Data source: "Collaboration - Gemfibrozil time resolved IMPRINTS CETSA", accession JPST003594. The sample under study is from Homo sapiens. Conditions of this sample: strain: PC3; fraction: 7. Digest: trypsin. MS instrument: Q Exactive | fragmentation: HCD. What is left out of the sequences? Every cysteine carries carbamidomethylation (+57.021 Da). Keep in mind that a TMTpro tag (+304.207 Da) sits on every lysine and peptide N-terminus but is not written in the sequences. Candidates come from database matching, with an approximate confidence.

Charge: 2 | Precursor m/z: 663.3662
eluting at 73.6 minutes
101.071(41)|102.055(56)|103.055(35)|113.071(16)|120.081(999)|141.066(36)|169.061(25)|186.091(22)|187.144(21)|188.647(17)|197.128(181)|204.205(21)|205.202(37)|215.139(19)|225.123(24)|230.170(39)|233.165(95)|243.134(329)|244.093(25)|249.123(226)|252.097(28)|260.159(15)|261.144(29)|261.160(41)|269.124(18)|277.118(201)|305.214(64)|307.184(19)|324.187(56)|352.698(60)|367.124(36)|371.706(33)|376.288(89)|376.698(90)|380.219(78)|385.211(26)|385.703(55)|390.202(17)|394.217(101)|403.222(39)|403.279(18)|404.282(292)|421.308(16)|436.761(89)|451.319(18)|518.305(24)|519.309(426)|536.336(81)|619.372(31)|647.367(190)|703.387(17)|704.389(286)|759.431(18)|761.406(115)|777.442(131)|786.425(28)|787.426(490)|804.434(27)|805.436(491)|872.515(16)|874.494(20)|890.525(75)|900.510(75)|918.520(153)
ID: VDQGTLFEL
Conf.: confident
Runners-up: none
PTMs: only the fixed ones | Monoisotopic mass: 1324.7199 Da | Precursor error: -1.6 ppm | Intensity explained: 78% | Bond coverage: 7 of 8 | Species: Homo sapiens | Residues the ladder does not order: E8-L9
Ion assignments:
101.07 → immonium Q
102.06 → immonium E
120.08 → immonium F
187.14 → int TL-CO
197.13 → int TL-H2O
215.14 → int TL
233.17 → int LF-CO
243.13 → y2-H2O+
244.09 → int DQ
249.12 → int FE-CO
261.14 → y2+
261.16 → int LF
277.12 → int FE
305.21 → whole tag
376.29 → a1+
390.20 → y3-H2O+
404.28 → b1+
519.31 → b2+
619.37 → a3+
647.37 → b3+
704.39 → b4+
777.44 → a5+
787.43 → b5-H2O+
805.44 → b5+
890.53 → a6+
900.51 → b6-H2O+
918.52 → b6+